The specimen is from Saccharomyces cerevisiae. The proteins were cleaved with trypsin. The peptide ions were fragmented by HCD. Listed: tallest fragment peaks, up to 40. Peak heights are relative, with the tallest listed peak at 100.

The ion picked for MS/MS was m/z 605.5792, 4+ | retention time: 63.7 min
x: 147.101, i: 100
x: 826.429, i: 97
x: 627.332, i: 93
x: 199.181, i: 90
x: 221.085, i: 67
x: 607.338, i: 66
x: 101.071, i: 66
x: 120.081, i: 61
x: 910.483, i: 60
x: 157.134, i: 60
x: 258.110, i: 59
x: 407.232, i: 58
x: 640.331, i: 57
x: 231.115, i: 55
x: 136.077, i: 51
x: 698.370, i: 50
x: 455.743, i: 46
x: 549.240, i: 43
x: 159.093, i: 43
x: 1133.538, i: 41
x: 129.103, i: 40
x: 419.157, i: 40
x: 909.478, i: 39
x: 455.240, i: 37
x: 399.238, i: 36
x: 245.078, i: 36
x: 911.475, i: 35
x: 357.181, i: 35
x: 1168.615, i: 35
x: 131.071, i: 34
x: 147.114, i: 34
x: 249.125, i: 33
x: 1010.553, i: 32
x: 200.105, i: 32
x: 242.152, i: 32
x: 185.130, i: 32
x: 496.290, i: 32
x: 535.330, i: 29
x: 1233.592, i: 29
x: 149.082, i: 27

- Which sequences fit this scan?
  RLEPMAQLAIQFGNDSIKPYK
Confidence: 99%
Runners-up: none close

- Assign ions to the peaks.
  101.071 is immonium Q, 120.081 is immonium F, 129.103 is y1-H2O, 136.077 is immonium Y, 147.114 is y1, 399.238 is b3, 407.232 is y3, 496.290 is b4, 535.330 is y4, 627.332 is b5, 640.331 is y11-NH3^2, 698.370 is b6, 826.429 is b7, 1010.553 is b9, 1168.615 is y10

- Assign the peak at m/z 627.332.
  The ion observed at m/z 627.332 is b5. It represents the first 5 residues (RLEPM), charge 1+.

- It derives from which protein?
  NADPH-dependent 1-acyldihydroxyacetone phosphate reductase (AYR1, P40471), residues 42 to 62.

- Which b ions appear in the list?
  b3, b4, b5, b6, b7 and b9.

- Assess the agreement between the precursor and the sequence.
  Theoretical m/z = 605.5755, thus error = +6.1 ppm.